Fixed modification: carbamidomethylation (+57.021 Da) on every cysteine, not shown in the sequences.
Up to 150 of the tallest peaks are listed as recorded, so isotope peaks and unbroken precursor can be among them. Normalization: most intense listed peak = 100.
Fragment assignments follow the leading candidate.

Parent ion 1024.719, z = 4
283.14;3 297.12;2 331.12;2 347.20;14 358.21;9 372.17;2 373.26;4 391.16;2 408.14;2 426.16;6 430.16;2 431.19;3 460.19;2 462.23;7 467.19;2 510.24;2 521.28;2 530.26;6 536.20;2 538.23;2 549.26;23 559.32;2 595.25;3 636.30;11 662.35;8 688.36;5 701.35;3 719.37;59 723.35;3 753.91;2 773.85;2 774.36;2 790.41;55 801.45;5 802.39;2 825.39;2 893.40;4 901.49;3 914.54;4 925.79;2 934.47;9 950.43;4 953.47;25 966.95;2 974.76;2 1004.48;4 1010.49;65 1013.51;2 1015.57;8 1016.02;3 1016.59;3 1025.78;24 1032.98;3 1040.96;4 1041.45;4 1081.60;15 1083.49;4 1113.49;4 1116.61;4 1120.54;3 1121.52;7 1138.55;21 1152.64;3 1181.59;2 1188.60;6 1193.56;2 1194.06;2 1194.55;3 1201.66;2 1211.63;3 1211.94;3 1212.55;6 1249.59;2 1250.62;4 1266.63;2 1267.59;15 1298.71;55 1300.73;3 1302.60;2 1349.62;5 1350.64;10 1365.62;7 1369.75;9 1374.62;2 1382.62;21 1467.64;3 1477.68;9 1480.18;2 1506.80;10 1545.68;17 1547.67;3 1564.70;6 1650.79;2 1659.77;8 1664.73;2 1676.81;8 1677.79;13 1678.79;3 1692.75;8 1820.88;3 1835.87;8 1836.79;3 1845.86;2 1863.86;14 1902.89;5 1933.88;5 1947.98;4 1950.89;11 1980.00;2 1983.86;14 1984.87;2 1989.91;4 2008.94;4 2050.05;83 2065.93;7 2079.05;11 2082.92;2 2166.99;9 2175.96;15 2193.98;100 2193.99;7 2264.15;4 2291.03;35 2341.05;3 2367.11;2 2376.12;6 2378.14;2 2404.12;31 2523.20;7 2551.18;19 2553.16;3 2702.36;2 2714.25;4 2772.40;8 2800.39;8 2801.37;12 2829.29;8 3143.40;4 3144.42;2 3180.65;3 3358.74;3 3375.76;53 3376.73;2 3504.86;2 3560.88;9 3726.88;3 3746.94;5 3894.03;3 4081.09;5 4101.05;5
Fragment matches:
- 2193.98: b21
- 1010.49: y10
- 719.37: y7
- 790.41: y8
- 2291.03: b22
- 2404.12: b23
- 953.47: y9
- 549.26: y5
- 1138.55: y11
- 1382.62: y13
- 2551.18: b24
- 1545.68: y14
- 1267.59: y12
- 2175.96: b21-H2O
- 347.20: y3
- 1863.86: b17
- 1677.79: b16
- 636.30: int. PLFYD
- 1950.89: b18
- 358.21: b3
- 1477.68: b14
- 662.35: y6
- 1692.75: y15
- 1659.77: b16-H2O
- 1835.87: a17
- 2829.29: b26
- 462.23: y4
- 1121.52: y11-NH3
- 2523.20: a24
- 1564.70: b15
- 530.26: b5
- 2376.12: a23
- 1212.55: b12
- 426.16: int. FYD
- 1902.89: y17
- 1349.62: b13
- 1933.88: b18-NH3
- 1113.49: b11
- 2714.25: b25
- 3143.40: b29
- 1989.91: b19-H2O
- 1547.67: b15-NH3
- 1032.98: b20++
- 1678.79: b16 iso1
- 1194.55: b23-H2O++ iso2
- 1120.54: y11-H2O
- 331.12: int. SGGE
- 3144.42: b29 iso1
- 408.14: int. YDE
- 1194.06: b23-H2O++ iso1
- 1249.59: y12-H2O
- 536.20: int. YDEQ
- 1845.86: b17-H2O
- 1193.56: b23-H2O++
- 430.16: int. DEQG
- 521.28: int. PLFY
- 966.95: b18-H2O++
- 773.85: b15-H2O++
- 774.36: b15-H2O++ iso1
First choice: PIFGDNGSGMHVHQSLWSGGEPLFYDEQGYAGLSDTAR
Confidence: fairly confident
Modified residues: none
Calculated mass: 4094.8493 Da

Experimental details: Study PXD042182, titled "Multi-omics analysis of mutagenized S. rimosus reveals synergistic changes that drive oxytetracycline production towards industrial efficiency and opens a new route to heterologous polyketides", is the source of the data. The sample is from Streptomyces rimosus subsp. rimosus. Sample conditions: material: cells. The protein sample was treated with trypsin for digestion. Which instrument? Q Exactive HF. Note that fragments of known charge are reported as if singly charged.